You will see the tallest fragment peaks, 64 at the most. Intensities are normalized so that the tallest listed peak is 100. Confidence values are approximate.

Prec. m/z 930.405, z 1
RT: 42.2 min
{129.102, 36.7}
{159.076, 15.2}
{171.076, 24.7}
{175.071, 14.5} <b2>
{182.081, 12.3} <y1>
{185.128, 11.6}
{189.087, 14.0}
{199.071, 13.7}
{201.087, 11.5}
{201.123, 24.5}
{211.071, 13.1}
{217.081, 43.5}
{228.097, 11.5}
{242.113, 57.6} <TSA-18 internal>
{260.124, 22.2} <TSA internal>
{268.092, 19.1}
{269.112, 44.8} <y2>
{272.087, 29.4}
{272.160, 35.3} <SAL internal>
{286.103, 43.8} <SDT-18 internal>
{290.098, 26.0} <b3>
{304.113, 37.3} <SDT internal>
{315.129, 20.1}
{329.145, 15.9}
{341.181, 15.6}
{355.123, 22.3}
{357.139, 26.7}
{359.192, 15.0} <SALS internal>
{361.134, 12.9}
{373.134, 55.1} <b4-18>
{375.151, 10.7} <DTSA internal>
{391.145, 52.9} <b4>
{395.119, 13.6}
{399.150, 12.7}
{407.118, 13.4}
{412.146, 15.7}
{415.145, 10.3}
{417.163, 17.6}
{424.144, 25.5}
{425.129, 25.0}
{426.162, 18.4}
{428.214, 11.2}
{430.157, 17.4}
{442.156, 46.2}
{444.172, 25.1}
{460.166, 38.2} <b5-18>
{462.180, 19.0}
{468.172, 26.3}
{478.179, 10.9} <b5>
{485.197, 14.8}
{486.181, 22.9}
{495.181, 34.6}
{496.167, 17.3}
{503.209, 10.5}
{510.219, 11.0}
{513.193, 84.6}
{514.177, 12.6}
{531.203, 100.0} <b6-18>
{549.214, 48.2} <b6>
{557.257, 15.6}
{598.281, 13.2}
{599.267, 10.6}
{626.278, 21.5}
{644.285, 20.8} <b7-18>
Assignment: SSDTSALSY
Probability correct: 99%
Modified residues: none
Chemical formula: C38H59N9O18
Intensity explained: 40%
Backbone bonds with an ion: 7 of 8
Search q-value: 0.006
Source protein: C-Jun-amino-terminal kinase-interacting protein 1 (MAPK8IP1, Q9UQF2)
Protein positions: 368-376
Protein's organism: Homo sapiens
Order taken from the database: none

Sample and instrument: Source species: Homo sapiens. The study asks whether proteasome-catalyzed peptide cis-splicing generates HLA class I-bound HIV-1 epitopes on infected cells. HLA-I peptides were immunoprecipitated from HIV-1-infected and uninfected human cell lines (C8166 T cells and CD4.221 single HLA allele transfectants) and sequenced de novo by LC-MS/MS to find spliced viral peptides. Sample conditions: strain: C8166; material: T cell line cells; treatment: uninfected; extract: HLA class I-bound peptides (W6/32 immunoprecipitation). Digestion: none; peptides measured without protease treatment. MS instrument: Orbitrap Fusion Lumos.